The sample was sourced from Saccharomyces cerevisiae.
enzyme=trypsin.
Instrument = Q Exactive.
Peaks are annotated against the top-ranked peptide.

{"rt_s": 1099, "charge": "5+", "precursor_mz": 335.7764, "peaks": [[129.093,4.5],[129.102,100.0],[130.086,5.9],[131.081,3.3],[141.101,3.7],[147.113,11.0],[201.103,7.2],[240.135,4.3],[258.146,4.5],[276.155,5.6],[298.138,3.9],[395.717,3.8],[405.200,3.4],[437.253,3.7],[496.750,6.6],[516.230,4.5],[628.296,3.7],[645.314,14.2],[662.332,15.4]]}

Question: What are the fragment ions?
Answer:
147.113,y(1)+
276.155,y(2)+
405.200,y(3)+
662.332,y(5)+
395.717,y(6)++
496.750,y(8)++
645.314,y(11)++
258.146,b(3)+
130.086,y(1)-NH3+
516.230,y(4)-H2O+
240.135,b(3)-H2O+
129.102,a(2)+
298.138,int(PAE)
628.296,int(PAESDK)

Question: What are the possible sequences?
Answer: VGTKPAESDKKEEEK [99%]

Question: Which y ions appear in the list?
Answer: y1, y2, y3, y5, y6, y8 and y11.

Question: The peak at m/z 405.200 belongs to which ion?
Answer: Ion y(3)+ is the peak at m/z 405.200: the last 3 residues (EEK), charge 1+.

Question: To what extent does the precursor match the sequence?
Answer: The calculated m/z comes out at 335.7767, for an error of -0.9 ppm.

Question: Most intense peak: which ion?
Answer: The m/z 129.102 peak is a(2)+, meaning the first 2 residues (VG), charge 1+, minus CO.